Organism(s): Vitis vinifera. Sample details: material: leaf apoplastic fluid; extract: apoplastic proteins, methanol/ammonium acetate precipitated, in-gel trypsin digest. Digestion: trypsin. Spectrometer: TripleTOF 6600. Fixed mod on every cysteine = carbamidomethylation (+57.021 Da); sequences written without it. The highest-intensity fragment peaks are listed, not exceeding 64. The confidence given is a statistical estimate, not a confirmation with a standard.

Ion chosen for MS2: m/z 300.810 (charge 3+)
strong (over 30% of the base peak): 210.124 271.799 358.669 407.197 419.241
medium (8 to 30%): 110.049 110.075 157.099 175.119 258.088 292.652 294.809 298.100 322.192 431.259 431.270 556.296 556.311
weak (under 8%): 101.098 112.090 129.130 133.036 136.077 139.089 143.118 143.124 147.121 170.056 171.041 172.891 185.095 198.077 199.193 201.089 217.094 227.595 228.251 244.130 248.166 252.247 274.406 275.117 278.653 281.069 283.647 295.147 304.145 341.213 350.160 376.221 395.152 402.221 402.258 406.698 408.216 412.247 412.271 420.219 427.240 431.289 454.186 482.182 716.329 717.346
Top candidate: SPCHPFR [99%]
Modifications: only the fixed ones; Molecular formula: C39H57N13O10S; Calculated mass: 899.4072 Da; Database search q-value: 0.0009; Measured neutral mass: 899.408 Da
Fragment ions: y1 (175.119) | y2 (322.192) | y3 (419.241) | y3++ (210.124) | y4 (556.296) | y4++ (278.653) | y5 (716.329) | y5++ (358.669) | y6++ (407.197) | y6+++ (271.799) | b2 (185.095) | b4 (482.182) | y3-NH3 (402.221) | y5-NH3++ (350.160) | a2 (157.099) | a4 (454.186) | precursor-H2O+++ (294.809) | internal PC (258.088) | internal CH (298.100) | internal PCH (395.152) | immonium R-NH3 (112.090) | precursor-H2O+++ isotope (295.147)